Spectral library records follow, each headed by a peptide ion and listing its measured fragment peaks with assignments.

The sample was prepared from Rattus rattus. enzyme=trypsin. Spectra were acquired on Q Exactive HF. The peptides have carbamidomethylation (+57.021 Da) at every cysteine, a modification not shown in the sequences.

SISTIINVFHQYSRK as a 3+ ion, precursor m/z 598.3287
128.107|8, 129.102|6 <y1-H2O+>, 130.333|4, 136.076|4 <imm Y>, 142.244|3,
171.076|4 <int. ST-H2O>, 173.129|100 <a2+>, 177.459|4, 186.123|5, 187.143|5,
189.087|5 <int. ST>, 194.416|3, 197.128|4, 199.179|4, 201.123|12 <b2+>,
228.134|13 <int. IN>, 284.160|16 <int. IST-H2O>, 302.172|7 <int. IST>, 303.796|3, 413.195|4 <int. FHQ>,
469.598|4, 552.268|3, 553.313|4 <y4+>, 589.806|4 <y9++>, 646.354|6 <y10++>,
681.374|9 <y5+>, 690.337|4, 818.429|8 <y6+>, 837.400|8, 928.027|4,
936.460|4, 965.498|13 <y7+>, 1064.564|4 <y8+>, 1163.607|4, 1178.609|9 <y9+>,
1230.296|4, 1291.692|6 <y10+>, 1830.529|4
Conf.: 0.95

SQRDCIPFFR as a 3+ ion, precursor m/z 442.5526
102.055|19, 105.066|13, 110.072|58, 112.087|10 <imm R-NH3>, 116.017|8,
120.081|30 <imm F>, 129.102|20, 133.043|11 <imm C(cam)>, 136.075|26, 147.112|10,
158.093|10 <y1-NH3+>, 175.119|38 <y1+>, 181.061|13, 181.097|9, 187.108|8,
187.144|12, 190.097|12, 216.098|9 <b2+>, 217.133|26 <int. PF-CO>, 239.114|9,
244.117|10 <b4++>, 245.128|21 <int. PF>, 252.630|12, 267.149|9, 283.658|15 <y4++>,
294.146|12, 301.130|10, 305.161|16 <y2-NH3+>, 322.187|10 <y2+>, 366.677|17,
404.174|8, 469.258|23 <y3+>, 487.224|33 <b4+>, 504.250|8, 549.281|12 <y4-NH3+>,
556.247|14, 566.309|100 <y4+>, 619.261|46 <a5+>, 647.258|37 <b5+>, 732.341|13
Conf.: 0.99

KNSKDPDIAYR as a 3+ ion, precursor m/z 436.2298
98.985|10, 112.087|10 <imm R-NH3>, 115.087|7, 116.071|7, 129.093|7,
129.102|100, 136.076|19 <imm Y>, 139.086|8, 143.118|40, 157.061|6,
158.092|9 <y1-NH3+>, 175.119|55 <y1+>, 176.143|6, 185.092|10 <int. DP-CO>, 199.108|9,
207.112|10, 209.092|8, 213.087|25 <int. DP>, 216.134|10 <int. SK>, 226.118|15 <b2-NH3+>,
266.926|7, 313.151|14 <b3-NH3+>, 321.156|12 <y2-NH3+>, 331.163|7 <int. SKD>, 338.182|19 <y2+>,
342.675|34, 351.190|28, 378.923|7, 392.192|10 <y3-NH3+>, 409.218|60 <y3+>,
445.204|14 <int. NSKD>, 522.304|58 <y4+>, 523.301|11, 545.264|7, 637.333|27 <y5+>,
641.333|6, 684.342|12, 701.362|9, 734.382|54 <y6+>, 849.399|8
Conf.: 0.99